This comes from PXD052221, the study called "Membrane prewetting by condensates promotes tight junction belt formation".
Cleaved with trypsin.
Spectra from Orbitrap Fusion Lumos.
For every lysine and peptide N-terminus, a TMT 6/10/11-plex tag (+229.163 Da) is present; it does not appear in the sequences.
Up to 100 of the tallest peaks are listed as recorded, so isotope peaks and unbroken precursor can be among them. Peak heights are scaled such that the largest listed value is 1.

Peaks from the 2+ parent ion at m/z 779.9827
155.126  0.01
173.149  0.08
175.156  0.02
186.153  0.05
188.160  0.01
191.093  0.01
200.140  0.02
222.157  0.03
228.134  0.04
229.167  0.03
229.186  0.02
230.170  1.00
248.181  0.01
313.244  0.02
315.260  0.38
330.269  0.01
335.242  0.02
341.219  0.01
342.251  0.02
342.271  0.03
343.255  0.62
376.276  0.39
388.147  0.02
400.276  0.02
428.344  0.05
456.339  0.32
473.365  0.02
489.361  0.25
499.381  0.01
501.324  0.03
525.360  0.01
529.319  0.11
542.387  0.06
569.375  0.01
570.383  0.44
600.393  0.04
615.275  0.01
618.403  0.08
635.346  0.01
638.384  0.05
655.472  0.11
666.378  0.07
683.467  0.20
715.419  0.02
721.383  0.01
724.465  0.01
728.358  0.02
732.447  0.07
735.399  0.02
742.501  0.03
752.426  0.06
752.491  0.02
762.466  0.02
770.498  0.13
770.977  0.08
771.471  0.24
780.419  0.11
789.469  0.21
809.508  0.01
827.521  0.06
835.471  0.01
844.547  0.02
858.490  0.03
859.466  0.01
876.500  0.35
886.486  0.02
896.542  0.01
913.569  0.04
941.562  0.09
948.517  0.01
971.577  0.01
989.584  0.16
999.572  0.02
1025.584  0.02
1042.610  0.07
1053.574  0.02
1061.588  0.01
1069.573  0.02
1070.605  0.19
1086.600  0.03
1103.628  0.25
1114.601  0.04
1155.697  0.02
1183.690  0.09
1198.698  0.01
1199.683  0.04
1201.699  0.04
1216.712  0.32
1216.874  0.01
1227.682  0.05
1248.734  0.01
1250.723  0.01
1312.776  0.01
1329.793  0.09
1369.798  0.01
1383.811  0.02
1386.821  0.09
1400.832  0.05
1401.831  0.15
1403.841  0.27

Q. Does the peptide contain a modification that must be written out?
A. Modifications to report: none.

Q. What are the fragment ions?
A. 200.14: internal LN-CO, 228.13: internal LN, 230.17: tag ion, 315.26: a1, 341.22: internal LNL, 343.26: b1, 376.28: y1, 388.15: internal SGNE, 428.34: a2, 456.34: b2, 489.36: y2, 542.39: a3, 570.38: b3, 600.39: y3-H2O, 618.40: y3, 655.47: a4, 683.47: b4, 715.42: y4-NH3, 732.45: y4, 742.50: a5, 752.49: b5-H2O, 770.50: b5, 770.98: precursor-H2O 2+, 771.47: precursor-NH3 2+, 789.47: y5, 809.51: b6-H2O, 827.52: b6, 858.49: y6-H2O, 859.47: y6-NH3, 876.50: y6, 913.57: a7, 941.56: b7, 971.58: y7-H2O, 989.58: y7, 1042.61: a8, 1053.57: b8-NH3, 1070.61: b8, 1086.60: y8-NH3, 1103.63: y8, 1155.70: a9, 1183.69: b9, 1198.70: y9-H2O, 1199.68: y9-NH3, 1216.71: y9

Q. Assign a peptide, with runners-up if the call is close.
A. ILNLSGNELK
Confidence: firm, 99%

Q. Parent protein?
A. Nuclear RNA export factor 1 (NXF1, A0A8I3N527), residues 307 to 316.